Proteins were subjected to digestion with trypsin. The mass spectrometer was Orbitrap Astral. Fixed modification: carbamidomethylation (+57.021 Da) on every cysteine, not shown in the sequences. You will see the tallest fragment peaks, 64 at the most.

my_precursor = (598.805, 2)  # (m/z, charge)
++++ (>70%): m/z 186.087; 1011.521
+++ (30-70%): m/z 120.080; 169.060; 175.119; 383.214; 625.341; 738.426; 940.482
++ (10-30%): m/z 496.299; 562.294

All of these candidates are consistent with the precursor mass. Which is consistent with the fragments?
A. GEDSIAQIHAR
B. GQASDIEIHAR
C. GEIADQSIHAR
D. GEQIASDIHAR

Answer B: GQASDIEIHAR.

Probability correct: 0.99
Ion assignments: {"b2-NH3": 169.06, "y1": 175.12, "b2": 186.09, "y3": 383.21, "y4": 496.30, "y5": 625.34, "y6": 738.43, "y8": 940.48, "y9": 1011.52}